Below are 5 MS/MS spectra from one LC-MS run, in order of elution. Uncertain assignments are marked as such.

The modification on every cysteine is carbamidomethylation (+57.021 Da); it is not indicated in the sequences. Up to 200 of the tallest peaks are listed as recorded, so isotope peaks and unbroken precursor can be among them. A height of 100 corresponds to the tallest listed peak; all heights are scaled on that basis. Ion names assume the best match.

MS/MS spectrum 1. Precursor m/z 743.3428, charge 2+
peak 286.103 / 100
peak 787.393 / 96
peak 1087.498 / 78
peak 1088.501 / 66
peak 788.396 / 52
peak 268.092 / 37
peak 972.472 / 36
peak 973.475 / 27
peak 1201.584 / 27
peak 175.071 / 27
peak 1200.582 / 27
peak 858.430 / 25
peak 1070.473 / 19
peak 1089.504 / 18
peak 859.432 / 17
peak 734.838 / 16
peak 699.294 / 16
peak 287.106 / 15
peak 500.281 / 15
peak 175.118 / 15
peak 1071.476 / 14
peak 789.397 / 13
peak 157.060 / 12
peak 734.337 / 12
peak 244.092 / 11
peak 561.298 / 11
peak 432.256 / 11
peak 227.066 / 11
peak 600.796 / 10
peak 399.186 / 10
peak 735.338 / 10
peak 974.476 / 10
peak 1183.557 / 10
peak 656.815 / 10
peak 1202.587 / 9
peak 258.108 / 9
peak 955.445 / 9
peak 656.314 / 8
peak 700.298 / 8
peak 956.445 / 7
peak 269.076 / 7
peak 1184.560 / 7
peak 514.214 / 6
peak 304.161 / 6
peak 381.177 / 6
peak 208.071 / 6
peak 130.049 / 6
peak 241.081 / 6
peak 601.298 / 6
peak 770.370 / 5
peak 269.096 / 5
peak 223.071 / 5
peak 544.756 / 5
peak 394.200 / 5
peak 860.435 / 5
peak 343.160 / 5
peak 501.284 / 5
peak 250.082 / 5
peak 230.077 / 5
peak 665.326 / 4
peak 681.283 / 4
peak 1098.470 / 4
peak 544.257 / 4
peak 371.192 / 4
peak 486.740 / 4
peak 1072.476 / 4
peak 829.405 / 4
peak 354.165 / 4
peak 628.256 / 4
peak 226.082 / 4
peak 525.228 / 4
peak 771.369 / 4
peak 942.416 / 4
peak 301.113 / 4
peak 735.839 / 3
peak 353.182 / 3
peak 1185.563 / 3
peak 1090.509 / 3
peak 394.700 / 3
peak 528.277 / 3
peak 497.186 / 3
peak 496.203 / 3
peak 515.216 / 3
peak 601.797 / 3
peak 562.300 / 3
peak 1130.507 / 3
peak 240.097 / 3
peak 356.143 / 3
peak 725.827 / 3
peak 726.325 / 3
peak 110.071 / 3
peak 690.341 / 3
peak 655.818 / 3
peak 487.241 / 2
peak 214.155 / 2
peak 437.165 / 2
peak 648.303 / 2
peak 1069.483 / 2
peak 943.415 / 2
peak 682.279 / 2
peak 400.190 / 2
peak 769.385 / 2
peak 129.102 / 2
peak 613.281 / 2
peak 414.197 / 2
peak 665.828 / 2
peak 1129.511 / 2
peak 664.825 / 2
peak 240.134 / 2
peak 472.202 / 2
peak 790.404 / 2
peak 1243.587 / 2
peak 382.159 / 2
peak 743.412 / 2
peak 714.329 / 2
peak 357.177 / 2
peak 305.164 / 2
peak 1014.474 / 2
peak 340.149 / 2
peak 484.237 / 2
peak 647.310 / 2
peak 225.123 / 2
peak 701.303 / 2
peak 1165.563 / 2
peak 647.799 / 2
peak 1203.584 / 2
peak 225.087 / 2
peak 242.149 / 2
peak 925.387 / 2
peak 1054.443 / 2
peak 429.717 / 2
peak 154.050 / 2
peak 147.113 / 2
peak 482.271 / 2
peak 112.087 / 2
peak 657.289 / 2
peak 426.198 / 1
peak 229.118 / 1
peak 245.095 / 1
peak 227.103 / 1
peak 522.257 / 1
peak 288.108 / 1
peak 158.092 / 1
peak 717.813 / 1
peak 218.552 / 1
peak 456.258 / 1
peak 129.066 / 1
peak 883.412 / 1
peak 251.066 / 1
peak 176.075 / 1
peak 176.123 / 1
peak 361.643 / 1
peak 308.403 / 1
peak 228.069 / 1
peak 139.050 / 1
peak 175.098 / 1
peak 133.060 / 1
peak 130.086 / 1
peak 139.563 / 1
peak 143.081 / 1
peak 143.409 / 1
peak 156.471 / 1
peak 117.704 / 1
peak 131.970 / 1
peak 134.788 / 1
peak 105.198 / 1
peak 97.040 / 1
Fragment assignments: nothing assigned
Leading candidate: unidentified
Neutral mass: 1484.671 Da

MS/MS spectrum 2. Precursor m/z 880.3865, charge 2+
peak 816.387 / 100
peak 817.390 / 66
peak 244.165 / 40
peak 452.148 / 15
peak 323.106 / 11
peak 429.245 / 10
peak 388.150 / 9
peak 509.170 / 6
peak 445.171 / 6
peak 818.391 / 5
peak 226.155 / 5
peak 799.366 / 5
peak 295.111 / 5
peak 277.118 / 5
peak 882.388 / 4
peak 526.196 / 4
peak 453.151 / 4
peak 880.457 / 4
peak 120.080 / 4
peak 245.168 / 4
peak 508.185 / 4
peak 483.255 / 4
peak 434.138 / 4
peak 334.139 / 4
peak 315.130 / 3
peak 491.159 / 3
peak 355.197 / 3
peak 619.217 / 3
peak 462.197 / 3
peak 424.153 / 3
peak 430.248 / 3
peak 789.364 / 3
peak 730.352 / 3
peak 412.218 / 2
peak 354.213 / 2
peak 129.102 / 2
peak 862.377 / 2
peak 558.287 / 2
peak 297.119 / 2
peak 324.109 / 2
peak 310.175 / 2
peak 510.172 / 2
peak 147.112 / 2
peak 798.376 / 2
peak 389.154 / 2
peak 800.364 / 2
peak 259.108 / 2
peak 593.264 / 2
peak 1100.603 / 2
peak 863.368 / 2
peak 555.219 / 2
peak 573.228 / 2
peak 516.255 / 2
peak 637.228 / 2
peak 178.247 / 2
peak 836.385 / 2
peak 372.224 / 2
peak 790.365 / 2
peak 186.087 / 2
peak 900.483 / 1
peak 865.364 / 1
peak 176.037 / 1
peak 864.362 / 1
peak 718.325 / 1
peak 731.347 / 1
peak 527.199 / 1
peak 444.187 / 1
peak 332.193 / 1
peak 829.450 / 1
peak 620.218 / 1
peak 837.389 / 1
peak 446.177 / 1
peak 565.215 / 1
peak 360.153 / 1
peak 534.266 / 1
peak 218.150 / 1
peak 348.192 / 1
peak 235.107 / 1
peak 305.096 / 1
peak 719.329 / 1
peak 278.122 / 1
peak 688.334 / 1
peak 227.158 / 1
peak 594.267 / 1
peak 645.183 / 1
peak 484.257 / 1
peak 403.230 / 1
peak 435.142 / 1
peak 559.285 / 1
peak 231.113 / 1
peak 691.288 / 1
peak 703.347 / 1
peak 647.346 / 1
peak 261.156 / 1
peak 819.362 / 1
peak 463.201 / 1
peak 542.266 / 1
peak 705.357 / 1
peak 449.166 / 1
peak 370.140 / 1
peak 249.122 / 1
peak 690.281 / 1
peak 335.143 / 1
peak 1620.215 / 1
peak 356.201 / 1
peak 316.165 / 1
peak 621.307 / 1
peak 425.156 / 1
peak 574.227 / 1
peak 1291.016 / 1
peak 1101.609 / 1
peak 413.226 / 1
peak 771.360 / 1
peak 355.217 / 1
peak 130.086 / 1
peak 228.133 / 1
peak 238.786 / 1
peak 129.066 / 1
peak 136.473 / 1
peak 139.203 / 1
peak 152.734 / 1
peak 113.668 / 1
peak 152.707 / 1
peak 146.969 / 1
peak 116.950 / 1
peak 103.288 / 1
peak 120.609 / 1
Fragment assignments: nothing assigned
Leading candidate: no confident match
Neutral mass: 1758.758 Da

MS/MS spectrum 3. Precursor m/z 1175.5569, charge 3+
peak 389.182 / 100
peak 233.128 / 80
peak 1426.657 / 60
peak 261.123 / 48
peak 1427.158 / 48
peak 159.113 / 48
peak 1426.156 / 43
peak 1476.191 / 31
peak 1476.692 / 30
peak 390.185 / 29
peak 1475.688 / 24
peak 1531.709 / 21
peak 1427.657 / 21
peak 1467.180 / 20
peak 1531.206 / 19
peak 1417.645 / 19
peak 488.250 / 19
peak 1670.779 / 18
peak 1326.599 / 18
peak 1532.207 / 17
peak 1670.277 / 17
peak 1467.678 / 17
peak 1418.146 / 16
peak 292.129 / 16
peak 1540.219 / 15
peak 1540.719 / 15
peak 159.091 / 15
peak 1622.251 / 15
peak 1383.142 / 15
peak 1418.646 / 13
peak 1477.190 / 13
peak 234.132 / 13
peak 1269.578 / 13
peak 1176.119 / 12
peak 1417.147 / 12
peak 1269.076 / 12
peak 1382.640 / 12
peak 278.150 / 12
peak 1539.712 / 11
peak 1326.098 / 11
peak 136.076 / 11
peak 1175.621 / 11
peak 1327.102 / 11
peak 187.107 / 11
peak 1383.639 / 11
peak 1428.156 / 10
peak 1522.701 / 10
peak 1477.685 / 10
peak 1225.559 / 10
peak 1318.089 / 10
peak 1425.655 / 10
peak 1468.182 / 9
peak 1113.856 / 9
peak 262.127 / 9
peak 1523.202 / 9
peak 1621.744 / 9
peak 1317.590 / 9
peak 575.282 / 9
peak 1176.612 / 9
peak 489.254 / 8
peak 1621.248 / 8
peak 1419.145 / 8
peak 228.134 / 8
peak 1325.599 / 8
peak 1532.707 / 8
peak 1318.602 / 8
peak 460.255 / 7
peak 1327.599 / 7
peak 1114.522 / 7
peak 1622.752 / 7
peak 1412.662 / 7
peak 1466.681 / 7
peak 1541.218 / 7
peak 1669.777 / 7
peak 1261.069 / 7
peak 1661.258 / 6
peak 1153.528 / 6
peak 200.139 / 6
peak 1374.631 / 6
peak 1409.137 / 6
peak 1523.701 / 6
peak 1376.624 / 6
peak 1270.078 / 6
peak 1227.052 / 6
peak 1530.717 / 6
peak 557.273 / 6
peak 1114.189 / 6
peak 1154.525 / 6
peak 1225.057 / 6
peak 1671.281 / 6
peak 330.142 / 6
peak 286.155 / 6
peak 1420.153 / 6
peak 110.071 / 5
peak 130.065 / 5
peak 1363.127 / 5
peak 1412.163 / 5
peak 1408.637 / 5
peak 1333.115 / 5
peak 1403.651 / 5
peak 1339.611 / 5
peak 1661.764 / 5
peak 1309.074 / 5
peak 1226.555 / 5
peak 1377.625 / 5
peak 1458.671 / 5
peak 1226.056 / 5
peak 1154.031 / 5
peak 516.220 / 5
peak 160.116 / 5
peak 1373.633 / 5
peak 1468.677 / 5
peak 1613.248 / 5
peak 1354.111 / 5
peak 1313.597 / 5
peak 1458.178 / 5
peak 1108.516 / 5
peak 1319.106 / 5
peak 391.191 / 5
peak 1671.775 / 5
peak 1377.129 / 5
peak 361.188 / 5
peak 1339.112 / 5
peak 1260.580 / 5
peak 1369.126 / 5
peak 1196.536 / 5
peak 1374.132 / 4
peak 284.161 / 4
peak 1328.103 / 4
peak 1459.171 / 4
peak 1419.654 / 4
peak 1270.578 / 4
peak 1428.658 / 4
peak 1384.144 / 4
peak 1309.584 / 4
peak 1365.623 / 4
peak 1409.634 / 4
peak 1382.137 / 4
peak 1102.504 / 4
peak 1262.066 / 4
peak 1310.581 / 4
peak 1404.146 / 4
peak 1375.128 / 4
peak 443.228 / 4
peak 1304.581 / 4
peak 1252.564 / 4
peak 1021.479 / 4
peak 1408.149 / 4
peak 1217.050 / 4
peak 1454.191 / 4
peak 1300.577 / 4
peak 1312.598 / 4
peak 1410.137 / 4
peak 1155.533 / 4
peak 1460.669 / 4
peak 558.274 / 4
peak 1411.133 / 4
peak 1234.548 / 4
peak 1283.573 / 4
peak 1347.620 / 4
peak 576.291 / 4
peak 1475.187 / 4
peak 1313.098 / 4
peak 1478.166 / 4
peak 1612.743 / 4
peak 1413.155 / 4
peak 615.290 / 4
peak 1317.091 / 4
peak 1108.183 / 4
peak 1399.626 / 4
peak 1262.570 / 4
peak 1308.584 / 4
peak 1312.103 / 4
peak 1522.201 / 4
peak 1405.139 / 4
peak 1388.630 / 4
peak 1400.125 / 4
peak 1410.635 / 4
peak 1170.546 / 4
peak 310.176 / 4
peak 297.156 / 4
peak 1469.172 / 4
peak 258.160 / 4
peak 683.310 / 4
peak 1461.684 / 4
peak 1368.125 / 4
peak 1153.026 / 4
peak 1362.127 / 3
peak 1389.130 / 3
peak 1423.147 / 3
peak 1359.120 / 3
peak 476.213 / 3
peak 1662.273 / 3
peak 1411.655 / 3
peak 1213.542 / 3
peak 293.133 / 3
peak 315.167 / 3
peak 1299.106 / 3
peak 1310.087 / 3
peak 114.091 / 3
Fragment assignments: nothing assigned
Leading candidate: not identified
Neutral mass: 3523.649 Da

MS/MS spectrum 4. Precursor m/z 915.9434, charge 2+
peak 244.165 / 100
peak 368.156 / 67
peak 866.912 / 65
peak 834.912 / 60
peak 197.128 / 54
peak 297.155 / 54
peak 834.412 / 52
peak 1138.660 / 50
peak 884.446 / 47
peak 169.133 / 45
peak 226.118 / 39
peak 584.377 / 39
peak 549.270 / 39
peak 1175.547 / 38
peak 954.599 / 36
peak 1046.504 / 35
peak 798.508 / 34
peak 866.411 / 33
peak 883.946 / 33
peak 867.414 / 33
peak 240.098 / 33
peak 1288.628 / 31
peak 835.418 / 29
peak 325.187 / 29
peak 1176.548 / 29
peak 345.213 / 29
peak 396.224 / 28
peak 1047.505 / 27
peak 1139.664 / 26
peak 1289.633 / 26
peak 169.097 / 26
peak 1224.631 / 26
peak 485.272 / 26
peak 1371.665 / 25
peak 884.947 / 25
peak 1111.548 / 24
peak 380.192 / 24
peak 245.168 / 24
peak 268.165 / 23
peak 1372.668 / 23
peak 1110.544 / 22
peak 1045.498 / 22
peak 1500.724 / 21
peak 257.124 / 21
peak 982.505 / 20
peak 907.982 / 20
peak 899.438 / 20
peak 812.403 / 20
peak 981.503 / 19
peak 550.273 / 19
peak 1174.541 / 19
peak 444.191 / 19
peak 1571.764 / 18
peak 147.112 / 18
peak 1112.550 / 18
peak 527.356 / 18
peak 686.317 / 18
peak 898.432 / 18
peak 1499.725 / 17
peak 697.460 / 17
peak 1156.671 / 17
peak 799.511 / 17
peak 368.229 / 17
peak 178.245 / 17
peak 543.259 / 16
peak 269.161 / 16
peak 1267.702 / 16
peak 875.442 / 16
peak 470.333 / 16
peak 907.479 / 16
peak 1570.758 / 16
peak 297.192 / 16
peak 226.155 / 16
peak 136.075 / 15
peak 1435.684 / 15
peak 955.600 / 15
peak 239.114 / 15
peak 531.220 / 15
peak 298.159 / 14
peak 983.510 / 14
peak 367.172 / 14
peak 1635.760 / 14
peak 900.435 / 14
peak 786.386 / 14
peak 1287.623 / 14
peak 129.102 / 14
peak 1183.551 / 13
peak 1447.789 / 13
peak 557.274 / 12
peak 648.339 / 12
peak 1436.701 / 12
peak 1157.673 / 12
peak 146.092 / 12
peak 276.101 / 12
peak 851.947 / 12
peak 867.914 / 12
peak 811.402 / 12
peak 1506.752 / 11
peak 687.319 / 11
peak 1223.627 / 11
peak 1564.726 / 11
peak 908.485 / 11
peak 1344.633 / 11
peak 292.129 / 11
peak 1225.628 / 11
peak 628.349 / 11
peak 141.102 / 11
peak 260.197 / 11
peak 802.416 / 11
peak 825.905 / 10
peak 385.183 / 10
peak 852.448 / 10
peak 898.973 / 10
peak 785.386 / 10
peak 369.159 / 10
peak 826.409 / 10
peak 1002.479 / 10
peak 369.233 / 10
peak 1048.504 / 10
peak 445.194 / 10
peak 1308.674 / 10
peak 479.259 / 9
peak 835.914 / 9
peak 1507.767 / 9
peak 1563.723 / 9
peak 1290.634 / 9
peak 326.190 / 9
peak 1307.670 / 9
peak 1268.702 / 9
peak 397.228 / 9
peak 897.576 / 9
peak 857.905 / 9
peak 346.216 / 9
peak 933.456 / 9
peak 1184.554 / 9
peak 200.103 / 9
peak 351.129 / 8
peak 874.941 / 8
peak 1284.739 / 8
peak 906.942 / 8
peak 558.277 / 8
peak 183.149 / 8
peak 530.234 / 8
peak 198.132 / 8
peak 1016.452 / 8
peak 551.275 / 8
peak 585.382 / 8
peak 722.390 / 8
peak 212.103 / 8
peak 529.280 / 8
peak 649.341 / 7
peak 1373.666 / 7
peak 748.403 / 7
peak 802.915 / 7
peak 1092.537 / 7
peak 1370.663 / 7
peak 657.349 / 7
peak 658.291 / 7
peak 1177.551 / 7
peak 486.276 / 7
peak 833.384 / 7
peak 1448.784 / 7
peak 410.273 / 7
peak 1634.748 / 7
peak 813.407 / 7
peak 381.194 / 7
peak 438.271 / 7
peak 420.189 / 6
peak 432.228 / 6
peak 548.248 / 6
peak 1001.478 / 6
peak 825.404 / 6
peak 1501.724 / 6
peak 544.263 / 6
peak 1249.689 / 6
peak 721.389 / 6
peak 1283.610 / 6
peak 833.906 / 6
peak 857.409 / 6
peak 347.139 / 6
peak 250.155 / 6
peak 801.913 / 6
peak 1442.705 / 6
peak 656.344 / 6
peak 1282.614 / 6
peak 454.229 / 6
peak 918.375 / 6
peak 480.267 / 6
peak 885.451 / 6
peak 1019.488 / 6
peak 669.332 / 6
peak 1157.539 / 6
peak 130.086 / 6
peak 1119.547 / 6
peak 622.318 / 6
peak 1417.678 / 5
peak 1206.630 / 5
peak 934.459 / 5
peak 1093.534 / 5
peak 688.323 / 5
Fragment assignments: nothing assigned
Leading candidate: no confident match
Neutral mass: 1829.872 Da
A peptide near this m/z would explain some peaks: VPAGAM[Oxidation]LEFSYVGM[Oxidation]TPK (2+), giving y_1 147.112, b_2 197.128, y_2 244.165, b_3 268.165, b_4 325.187, y_3 345.213, b_5 396.224, b_6 543.259, y_5 549.270, y_6 648.339, b_7 656.344, b_8 785.386, y_7 811.402, y_8 898.432, b_10 1019.488, y_9 1045.498, y_10 1174.541, y_11 1287.623

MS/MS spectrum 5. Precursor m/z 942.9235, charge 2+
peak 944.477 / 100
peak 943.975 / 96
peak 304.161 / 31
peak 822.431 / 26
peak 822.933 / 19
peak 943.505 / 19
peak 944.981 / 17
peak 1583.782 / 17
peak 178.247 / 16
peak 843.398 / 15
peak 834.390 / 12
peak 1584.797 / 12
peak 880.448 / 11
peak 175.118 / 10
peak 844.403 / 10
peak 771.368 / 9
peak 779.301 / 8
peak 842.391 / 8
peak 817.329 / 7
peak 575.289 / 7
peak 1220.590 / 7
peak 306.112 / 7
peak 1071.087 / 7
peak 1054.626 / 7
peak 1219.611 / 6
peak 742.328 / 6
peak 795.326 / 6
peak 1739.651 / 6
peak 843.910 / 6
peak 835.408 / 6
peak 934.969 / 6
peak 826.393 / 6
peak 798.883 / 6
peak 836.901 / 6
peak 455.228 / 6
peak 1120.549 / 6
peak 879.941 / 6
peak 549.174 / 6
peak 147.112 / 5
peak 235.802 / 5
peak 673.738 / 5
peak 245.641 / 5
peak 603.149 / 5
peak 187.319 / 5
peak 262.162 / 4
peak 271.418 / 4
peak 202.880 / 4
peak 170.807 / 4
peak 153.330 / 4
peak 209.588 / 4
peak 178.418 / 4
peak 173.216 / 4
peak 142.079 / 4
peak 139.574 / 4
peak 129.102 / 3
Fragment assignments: nothing assigned
Leading candidate: none found
Neutral mass: 1883.832 Da

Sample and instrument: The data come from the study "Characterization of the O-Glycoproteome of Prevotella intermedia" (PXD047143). Organism: Prevotella intermedia ATCC 25611 = DSM 20706. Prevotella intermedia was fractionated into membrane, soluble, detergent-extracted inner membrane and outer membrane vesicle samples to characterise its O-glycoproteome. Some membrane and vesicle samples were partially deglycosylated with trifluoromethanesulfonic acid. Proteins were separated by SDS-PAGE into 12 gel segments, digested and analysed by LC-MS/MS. The sample: strain: ATCC 25611. Proteins were digested with trypsin. Measured on Orbitrap Fusion Lumos.